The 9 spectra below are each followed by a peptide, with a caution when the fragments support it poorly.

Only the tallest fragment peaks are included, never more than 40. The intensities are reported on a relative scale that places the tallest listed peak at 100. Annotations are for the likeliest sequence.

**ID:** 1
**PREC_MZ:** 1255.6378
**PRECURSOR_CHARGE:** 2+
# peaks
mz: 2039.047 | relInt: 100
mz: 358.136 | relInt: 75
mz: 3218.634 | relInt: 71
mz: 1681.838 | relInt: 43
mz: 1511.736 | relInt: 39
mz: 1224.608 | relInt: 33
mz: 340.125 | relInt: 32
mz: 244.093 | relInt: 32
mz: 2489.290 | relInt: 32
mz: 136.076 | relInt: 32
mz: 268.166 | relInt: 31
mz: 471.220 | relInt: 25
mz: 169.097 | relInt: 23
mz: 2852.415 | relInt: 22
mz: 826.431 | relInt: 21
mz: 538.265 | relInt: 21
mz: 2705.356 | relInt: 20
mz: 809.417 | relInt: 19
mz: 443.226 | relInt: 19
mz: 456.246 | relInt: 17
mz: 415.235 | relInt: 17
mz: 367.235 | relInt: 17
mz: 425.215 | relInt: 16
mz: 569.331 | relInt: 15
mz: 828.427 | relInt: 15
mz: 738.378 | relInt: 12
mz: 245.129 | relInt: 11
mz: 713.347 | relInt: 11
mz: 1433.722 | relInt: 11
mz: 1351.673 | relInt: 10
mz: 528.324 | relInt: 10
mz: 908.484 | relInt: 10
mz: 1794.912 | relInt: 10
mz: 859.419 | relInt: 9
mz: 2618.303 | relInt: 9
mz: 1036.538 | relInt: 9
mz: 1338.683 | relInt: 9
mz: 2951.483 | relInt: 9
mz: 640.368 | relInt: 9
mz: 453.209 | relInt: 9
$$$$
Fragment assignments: 538.27 y4; 738.38 y6 +SI; 809.42 y7 +A; 908.48 y8 +V; 1036.54 y9 +Q; 1224.61 y11 +GM; 1511.74 y13 +C[+71.0371]L; 1681.84 y15 +GI; 1794.91 y16 +L; 2039.05 y18 +PF; 244.09 b2 +EN; 358.14 b3 +N; 471.22 b4 +I; 828.43 b7 +PFL; 340.13 b3-H2O; 453.21 b4-H2O; 443.23 a4; 245.13 PF internal; 415.24 PFLG internal; 136.08 immonium Y
Top candidate: ENNIPFLGIC[+71.0371]LGMQVASIEYAR with an M+1 precursor, probable, 90%
From protein: CTP synthase (pyrG, P13242)
Protein positions: 372-393
Taxon: Bacillus subtilis

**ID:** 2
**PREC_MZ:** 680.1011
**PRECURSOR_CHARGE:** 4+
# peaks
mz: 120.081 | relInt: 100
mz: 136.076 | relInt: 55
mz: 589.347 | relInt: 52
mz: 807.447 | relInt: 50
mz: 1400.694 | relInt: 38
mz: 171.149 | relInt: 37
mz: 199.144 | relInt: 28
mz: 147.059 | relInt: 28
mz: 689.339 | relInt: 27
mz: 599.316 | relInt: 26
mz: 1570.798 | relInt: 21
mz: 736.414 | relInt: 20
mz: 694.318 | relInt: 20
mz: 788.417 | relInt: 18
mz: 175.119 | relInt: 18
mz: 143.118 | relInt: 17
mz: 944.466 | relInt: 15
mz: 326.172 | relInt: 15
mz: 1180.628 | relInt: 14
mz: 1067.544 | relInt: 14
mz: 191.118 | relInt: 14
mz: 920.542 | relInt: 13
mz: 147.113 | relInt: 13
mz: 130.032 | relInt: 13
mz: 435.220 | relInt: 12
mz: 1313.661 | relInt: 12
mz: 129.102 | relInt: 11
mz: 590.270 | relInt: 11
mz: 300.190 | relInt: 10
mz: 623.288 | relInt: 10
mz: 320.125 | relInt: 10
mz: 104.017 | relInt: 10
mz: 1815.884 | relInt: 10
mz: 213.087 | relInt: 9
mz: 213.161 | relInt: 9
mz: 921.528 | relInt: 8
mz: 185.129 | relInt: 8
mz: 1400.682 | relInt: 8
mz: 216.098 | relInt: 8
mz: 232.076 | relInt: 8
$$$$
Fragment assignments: 147.11 y1 +K; 435.22 y4 +SNS; 694.32 y7 +AGM; 944.47 y9 +HL; 1313.66 y13; 1400.69 y14 +S; 1570.80 y16 +GI; 1815.88 y18 +AC[+71.0371]; 199.14 b2 +VV; 300.19 b3 +T; 788.42 b7; 129.10 y1-H2O; 1067.54 b21-NH3^2+; 171.15 a2; 216.10 SGA internal; 326.17 PDL internal; 136.08 immonium Y
Top candidate: VVTPDLYIAC[+71.0371]GISGAIQHLAGMSNSK with an M+1 precursor, probable, 90%
From protein: Electron transfer flavoprotein subunit alpha (etfA, P94551)
Protein positions: 257-282
Taxon: Bacillus subtilis

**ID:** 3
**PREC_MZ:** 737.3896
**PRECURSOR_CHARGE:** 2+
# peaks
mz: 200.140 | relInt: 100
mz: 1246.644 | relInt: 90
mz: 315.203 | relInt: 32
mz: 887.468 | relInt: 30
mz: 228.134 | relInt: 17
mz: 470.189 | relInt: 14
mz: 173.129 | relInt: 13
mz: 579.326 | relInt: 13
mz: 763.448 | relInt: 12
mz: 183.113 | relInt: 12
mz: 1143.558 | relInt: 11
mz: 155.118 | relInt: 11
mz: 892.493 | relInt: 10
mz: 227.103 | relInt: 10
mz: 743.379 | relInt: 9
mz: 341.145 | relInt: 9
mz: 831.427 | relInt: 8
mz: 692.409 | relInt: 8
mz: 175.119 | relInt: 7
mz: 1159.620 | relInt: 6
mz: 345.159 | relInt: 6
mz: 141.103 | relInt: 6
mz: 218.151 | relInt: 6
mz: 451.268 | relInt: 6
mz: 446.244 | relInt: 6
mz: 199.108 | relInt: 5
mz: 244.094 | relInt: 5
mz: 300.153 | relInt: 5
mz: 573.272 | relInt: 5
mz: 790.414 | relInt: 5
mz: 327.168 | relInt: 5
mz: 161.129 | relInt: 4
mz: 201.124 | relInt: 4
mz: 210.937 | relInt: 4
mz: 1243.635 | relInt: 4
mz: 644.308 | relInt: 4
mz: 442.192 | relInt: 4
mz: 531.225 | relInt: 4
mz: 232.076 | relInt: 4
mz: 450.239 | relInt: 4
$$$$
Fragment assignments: 175.12 y1 +R; 451.27 y3 +YL; 579.33 y4 +Q; 692.41 y5 +I; 763.45 y6 +A; 892.49 y7 +E; 1159.62 y10 +N[Ammonia-loss]GL; 1246.64 y11 +S; 228.13 b2 +NI; 200.14 a2; 173.13 IS-CO internal; 183.11 IS-H2O internal; 201.12 IS internal; 300.15 GLE internal
Top candidate: NISN[Ammonia-loss]GLEAIQYLR, favoured, 70%

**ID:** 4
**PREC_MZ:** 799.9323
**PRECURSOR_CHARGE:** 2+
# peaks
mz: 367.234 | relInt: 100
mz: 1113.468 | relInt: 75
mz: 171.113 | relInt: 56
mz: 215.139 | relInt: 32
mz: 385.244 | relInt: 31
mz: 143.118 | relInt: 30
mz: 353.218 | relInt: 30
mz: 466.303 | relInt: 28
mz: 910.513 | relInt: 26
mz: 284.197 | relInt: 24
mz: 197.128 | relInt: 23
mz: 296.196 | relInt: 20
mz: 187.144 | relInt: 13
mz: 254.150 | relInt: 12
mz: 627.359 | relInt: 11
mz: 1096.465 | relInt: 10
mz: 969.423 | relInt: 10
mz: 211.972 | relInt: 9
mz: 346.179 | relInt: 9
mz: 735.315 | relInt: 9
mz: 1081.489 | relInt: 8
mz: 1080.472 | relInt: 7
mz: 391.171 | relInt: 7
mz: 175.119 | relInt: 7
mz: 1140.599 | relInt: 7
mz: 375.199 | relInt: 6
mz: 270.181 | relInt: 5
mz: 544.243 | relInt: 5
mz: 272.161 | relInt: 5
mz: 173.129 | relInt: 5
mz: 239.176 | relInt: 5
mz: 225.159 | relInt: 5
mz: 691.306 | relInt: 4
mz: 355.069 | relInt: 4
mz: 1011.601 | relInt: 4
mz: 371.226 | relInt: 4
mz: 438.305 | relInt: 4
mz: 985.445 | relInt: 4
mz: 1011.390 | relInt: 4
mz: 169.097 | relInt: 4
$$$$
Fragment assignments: nothing assigned
Top candidate: no peptide assigned

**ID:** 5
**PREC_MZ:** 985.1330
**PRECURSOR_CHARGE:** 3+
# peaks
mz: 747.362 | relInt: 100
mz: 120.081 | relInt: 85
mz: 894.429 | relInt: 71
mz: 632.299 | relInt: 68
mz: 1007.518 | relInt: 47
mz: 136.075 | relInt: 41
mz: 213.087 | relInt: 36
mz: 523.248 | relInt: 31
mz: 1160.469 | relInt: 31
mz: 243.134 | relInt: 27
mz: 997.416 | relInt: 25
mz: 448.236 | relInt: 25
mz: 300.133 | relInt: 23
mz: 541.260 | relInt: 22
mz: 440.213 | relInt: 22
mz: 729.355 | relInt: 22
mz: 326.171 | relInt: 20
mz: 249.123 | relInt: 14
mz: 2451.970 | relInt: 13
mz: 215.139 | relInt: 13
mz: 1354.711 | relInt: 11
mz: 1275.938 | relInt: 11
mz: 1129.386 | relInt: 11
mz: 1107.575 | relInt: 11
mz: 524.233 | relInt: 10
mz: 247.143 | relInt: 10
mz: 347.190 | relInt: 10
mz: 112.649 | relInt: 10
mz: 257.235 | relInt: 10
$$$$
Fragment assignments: 347.19 y3 +AEK; 448.24 y4 +T; 747.36 y6 +PW[Oxidation]; 894.43 y7 +F; 1007.52 y8 +I; 1354.71 y11 +TFV; 243.13 b2 +IE; 997.42 b8; 1160.47 b9 +Y; 632.30 y5-H2O; 729.36 y6-H2O; 215.14 a2; 213.09 PD internal; 247.14 FV internal; 249.12 TF internal; 300.13 PW[Oxidation] internal; 326.17 PDL internal; 440.21 YLY internal; 541.26 PDLNT internal; 120.08 immonium F; 136.08 immonium Y
Top candidate: IEESDM[Oxidation]YLYPDLNTFVIFPW[Oxidation]TAEK, outside chance, 35%; IEESDM[Oxidation]YLYPDLNTFVIFP[Oxidation]WTAEK, outside chance, 5%

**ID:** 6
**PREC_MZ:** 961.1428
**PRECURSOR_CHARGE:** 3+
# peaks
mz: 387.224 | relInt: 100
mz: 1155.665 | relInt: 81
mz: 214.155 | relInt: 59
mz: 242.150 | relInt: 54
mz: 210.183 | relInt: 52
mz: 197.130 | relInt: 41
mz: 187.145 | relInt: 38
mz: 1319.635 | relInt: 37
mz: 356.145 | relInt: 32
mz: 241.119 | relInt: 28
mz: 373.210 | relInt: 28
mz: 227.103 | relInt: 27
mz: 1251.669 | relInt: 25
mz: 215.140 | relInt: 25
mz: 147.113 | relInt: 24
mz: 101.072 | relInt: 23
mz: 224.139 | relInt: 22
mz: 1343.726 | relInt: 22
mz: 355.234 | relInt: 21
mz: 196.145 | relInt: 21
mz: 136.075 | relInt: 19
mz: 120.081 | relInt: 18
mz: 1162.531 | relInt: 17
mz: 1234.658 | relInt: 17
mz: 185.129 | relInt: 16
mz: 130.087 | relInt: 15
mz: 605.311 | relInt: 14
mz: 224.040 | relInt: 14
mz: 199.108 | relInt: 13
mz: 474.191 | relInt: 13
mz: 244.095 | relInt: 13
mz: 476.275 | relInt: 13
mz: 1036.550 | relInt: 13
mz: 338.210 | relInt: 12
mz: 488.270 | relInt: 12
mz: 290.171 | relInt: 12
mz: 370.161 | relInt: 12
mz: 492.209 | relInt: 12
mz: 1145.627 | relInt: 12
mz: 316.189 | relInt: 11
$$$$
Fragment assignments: 147.11 y1 +K; 290.17 y2 +E[Methyl]; 387.22 y3 +P; 488.27 y4 +T; 1162.53 y10; 242.15 b2 +QL; 355.23 b3 +L; 1251.67 b11; 130.09 y1-NH3; 224.14 b2-H2O; 338.21 b3-NH3; 1036.55 b9-NH3; 101.07 a1; 214.16 a2; 185.13 IA internal; 187.15 LT-CO internal; 197.13 LT-H2O internal; 199.11 PT internal; 215.14 LT internal; 227.10 EP internal; 241.12 PE[Methyl] internal; 244.10 QD internal; 356.15 PEE internal
Top candidate: QLLQDLGREPTPEEIAEDMDLTPE[Methyl]K, uncertain, 40%

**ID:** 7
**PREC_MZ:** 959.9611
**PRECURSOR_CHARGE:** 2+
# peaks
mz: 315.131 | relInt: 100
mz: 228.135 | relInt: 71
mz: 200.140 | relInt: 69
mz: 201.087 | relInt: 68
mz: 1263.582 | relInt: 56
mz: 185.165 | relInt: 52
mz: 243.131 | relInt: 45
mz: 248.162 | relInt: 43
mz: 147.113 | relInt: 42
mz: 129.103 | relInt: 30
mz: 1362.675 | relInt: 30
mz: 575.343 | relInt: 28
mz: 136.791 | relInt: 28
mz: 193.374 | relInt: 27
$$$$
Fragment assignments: 147.11 y1 +K; 248.16 y2 +T; 575.34 y5 +AE[Methyl]L; 1263.58 y11; 1362.68 y12 +V; 201.09 b2 +AE; 315.13 b3 +N; 129.10 y1-H2O; 200.14 NL-CO internal; 228.14 NL internal
Top candidate: AENLEVSDEEVEAE[Methyl]LTK, outside chance, 35%

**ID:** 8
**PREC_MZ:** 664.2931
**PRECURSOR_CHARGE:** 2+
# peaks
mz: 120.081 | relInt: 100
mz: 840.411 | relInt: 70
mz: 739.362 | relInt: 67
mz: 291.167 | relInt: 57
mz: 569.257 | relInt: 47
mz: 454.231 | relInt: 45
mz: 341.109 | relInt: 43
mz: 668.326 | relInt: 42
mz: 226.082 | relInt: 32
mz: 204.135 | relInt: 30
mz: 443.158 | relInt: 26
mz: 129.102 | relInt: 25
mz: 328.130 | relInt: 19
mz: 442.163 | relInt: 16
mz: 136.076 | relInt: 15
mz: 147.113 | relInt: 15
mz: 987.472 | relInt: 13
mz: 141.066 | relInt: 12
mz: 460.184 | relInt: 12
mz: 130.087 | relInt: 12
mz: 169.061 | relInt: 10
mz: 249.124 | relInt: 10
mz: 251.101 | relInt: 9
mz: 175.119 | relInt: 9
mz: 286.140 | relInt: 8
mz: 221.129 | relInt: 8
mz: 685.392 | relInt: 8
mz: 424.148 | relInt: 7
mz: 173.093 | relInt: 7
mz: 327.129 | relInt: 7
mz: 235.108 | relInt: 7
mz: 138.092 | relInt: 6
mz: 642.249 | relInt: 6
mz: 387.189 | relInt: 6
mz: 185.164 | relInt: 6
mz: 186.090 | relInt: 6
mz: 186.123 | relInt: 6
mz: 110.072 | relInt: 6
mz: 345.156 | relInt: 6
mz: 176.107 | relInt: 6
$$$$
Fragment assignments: 147.11 y1 +K; 204.14 y2 +G; 291.17 y3 +S; 454.23 y4 +Y; 569.26 y5 +D; 668.33 y6 +V; 739.36 y7 +A; 840.41 y8 +T; 987.47 y9 +F; 169.06 b2 +N[Ammonia-loss]A; 226.08 b3 +G; 341.11 b4 +D; 129.10 y1-H2O; 130.09 y1-NH3; 186.12 y2-H2O; 642.25 b7-H2O; 141.07 a2; 173.09 TA internal; 221.13 FT-CO internal; 249.12 FT internal; 251.10 YS internal; 286.14 AVD internal; 387.19 TAVD internal; 120.08 immonium F; 136.08 immonium Y
Top candidate: N[Ammonia-loss]AGDFTAVDYSGK, favoured, 70%

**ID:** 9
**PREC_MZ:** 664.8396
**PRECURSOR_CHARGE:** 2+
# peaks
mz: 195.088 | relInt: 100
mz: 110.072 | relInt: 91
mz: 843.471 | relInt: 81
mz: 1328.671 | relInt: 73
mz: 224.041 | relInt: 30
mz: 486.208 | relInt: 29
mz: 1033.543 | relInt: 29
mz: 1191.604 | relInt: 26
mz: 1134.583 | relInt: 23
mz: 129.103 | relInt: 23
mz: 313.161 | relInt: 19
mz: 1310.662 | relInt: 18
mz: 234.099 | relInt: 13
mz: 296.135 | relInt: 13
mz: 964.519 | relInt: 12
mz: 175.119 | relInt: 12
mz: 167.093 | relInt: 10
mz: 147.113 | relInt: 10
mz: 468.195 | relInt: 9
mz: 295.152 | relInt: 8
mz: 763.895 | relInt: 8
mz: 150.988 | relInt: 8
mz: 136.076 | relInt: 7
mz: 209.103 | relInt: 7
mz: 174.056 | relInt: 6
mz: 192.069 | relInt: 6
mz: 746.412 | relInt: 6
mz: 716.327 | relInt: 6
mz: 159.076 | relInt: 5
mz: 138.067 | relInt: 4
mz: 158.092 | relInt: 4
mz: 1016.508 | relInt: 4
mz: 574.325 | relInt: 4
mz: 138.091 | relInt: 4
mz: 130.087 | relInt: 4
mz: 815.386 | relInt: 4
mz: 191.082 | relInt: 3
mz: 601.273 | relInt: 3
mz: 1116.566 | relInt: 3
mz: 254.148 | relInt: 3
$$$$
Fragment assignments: 175.12 y1 +R; 574.33 y6; 746.41 y8 +TA; 843.47 y9 +P; 1033.54 y10 +W[Trp->Kynurenin]; 1134.58 y11 +T; 1191.60 y12 +G; 195.09 b2 +HG; 296.14 b3 +T; 486.21 b4 +W[Trp->Kynurenin]; 158.09 y1-NH3; 1016.51 y10-NH3; 1116.57 y11-H2O; 468.20 b4-H2O; 167.09 a2; 1328.67 parent; 159.08 GT internal; 110.07 immonium H
Top candidate: HGTW[Trp->Kynurenin]PTASAALGR, probable, 90%
Molecular formula: C57H89N19O18
Mass error: +1.0 ppm
Intensity explained: 72%
From protein: 33 kDa chaperonin (hslO, P37565)
Protein positions: 32-44
Taxon: Bacillus subtilis
Order taken from the database: T6-A7, S8-G12

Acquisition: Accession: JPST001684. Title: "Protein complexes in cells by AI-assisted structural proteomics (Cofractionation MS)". Sampled organism(s): Bacillus subtilis subsp. subtilis str. 168. Digestion: trypsin. Spectra were acquired on Q Exactive.